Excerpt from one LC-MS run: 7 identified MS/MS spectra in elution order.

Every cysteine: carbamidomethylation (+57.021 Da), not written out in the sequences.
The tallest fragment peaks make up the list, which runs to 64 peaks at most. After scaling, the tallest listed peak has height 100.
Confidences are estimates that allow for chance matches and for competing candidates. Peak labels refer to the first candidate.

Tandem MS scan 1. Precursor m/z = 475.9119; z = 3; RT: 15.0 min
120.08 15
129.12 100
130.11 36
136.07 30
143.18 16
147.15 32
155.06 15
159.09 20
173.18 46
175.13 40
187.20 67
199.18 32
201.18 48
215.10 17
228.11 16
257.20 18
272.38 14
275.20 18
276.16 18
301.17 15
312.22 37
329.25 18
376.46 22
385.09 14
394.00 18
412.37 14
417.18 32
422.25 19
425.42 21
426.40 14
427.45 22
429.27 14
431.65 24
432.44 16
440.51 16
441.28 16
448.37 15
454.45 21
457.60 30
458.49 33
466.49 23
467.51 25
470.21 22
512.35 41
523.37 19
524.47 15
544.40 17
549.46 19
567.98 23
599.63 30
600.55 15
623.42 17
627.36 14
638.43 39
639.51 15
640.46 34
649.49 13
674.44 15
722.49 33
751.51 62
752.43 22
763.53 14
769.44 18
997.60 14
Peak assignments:
136.07	imm Y
175.13	y1
215.10	b3^2+
275.20	b2-17
312.22	y2
329.25	b5^2+
394.00	b6^2+
425.42	y3
429.27	b3
457.60	b7^2+
470.21	prec-18^3+
512.35	y4
544.40	b4
567.98	y9^2+
640.46	y5
649.49	y10^2+
769.44	y6
997.60	y8
Candidate: KYHDLEQSLHR (confidence 0.99)

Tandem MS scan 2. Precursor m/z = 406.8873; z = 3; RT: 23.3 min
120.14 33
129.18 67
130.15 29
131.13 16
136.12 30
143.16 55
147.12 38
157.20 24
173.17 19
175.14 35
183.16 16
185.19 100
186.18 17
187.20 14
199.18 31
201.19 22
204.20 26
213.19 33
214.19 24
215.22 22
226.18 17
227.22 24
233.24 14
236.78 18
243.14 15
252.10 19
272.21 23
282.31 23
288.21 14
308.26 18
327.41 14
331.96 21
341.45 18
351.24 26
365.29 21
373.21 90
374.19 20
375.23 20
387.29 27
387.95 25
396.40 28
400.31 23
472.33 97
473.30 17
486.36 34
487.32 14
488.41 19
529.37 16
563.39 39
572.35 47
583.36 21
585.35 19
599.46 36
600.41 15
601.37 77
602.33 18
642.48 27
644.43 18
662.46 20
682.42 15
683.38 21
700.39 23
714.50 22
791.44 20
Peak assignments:
136.12	imm Y
226.18	b2-18
272.21	y2
331.96	y5^2+
396.40	y6^2+
400.31	y3
488.41	y8^2+
563.39	y4
662.46	y5
791.44	y6
Candidate: ENALEVYKRP (confidence 0.90)

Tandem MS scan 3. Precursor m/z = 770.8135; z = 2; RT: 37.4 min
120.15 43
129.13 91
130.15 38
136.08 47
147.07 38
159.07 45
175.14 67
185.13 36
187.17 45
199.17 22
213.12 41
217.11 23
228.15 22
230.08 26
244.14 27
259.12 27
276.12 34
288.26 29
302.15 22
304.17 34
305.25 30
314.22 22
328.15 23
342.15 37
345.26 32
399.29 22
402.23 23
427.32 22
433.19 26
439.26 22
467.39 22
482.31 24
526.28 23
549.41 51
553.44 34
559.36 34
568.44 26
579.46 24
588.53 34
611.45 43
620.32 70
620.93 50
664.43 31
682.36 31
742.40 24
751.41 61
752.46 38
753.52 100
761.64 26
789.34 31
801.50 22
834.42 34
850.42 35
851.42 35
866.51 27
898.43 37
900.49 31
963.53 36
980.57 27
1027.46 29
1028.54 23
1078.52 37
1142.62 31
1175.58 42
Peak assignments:
120.15	imm F
159.07	a2
175.14	y1
187.17	b2
288.26	y2
302.15	b3
399.29	b4
402.23	y3
549.41	y4
620.32	y10^2+
664.43	y5
751.41	y6
752.46	y6 13C
898.43	y7
1027.46	y8
1028.54	y8 13C
1142.62	y9
Candidate: DADPDEM[Oxidation]SDFNIR (confidence 0.99)

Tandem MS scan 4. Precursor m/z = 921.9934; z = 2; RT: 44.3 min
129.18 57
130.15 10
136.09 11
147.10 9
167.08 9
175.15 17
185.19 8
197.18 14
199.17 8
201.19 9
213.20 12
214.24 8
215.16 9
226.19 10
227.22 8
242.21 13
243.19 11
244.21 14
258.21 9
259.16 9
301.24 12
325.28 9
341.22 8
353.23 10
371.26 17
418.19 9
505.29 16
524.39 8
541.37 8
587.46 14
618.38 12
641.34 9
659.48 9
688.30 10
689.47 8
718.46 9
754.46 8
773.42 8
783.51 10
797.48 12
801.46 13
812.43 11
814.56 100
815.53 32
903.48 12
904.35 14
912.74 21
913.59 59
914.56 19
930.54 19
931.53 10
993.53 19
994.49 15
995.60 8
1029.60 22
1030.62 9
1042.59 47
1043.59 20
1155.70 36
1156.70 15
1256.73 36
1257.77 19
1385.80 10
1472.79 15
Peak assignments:
175.15	y1
242.21	b2
353.23	b3-18
371.26	b3
418.19	y4
505.29	y5
587.46	b5
618.38	y6
688.30	b6
773.42	a7
783.51	b7-18
797.48	y8-17
801.46	b7
814.56	y8
815.53	y8 13C
913.59	y9
914.56	y9 13C
930.54	b8
931.53	b8 13C
1029.60	b9
1030.62	b9 13C
1042.59	y10
1043.59	y10 13C
1155.70	y11
1156.70	y11 13C
1256.73	y12
1257.77	y12 13C
1385.80	y13
1472.79	y14
Candidate: KLESETLEVPVISGGER (confidence 0.99)

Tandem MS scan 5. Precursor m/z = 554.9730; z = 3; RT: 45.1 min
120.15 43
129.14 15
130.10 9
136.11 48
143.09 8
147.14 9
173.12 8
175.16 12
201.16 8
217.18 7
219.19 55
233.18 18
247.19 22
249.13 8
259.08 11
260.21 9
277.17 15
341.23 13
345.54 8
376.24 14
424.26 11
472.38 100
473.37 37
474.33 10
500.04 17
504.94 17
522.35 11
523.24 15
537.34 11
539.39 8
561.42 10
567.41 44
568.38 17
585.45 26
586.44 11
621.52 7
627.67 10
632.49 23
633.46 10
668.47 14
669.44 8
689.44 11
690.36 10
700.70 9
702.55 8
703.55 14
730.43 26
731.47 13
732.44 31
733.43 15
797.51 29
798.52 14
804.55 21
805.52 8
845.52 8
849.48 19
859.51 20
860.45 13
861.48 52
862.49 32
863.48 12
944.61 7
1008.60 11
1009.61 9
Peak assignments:
129.14	a1 or y1-18
136.11	imm Y
147.14	y1
341.23	b3
539.39	a5
561.42	y5
567.41	b5
568.38	b5 13C
632.49	y6
633.46	y6 13C
703.55	y7
730.43	b6
731.47	b6 13C
804.55	y8
805.52	y8 13C
859.51	b7
860.45	b7 13C
Candidate: RLAPEYETAATSLLK (confidence 0.99)

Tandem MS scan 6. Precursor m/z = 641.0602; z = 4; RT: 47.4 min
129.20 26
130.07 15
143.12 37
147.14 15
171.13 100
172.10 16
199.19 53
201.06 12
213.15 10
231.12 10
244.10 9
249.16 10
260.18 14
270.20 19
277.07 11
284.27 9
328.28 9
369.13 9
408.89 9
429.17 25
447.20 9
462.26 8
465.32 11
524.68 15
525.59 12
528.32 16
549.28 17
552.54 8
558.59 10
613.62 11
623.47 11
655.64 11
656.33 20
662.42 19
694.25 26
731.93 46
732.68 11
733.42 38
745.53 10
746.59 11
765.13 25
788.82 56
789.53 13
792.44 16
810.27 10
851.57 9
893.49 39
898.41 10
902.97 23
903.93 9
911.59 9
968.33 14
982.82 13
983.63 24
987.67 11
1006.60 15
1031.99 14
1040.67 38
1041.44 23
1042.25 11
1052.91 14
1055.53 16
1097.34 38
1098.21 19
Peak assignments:
129.20	y1-18
147.14	y1
171.13	a2
199.19	b2
260.18	y2
270.20	b3
369.13	b4
694.25	y18^3+
731.93	y19^3+
788.82	b14^2+ or y21^3+
792.44	y7
810.27	y14^2+
902.97	y16^2+
982.82	y17^2+
1040.67	y18^2+
1097.34	y19^2+
Candidate: VVAVIDCGEKFVEEGHSNSDEIK (confidence 0.99)

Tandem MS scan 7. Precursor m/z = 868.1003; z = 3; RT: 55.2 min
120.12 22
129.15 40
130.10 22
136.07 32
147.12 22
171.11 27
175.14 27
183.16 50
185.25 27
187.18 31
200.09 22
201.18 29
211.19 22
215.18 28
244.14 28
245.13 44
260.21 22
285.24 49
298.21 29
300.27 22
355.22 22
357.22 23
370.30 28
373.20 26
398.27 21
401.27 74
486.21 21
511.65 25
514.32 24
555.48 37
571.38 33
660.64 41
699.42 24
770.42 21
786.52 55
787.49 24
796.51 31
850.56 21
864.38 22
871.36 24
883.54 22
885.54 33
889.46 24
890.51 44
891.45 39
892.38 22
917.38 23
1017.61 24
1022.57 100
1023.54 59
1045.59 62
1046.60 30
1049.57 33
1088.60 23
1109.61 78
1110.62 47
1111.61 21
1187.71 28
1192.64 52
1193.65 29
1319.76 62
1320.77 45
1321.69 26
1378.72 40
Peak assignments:
129.15	y1-18
136.07	imm Y
147.12	y1
171.11	b2
285.24	b3
370.30	a4
398.27	b4
555.48	y9^2+
660.64	y11^2+
770.42	b7
796.51	y6
883.54	b8
917.38	y16^2+
1022.57	y8
1023.54	y8 13C
1049.57	b19^2+
1109.61	y9
1110.62	y9 13C
1319.76	y11
1320.77	y11 13C
Candidate: LGNIEDQLVDDAPISPEYQETKK (confidence 0.90)

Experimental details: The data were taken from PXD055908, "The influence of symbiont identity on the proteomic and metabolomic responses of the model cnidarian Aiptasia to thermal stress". The sample originates from Exaiptasia diaphana. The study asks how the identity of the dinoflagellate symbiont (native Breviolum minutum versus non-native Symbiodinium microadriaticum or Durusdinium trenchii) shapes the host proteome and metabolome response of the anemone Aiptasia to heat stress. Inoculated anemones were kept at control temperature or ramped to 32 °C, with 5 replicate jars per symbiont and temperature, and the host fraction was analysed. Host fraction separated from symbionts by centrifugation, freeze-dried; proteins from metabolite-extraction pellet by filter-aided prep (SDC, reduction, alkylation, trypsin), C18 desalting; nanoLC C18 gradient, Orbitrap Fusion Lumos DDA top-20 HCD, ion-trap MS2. Enzyme: trypsin. Precursors were fragmented using HCD; instrument: Orbitrap Fusion Lumos. Fragment tolerance: 0.5 m/z.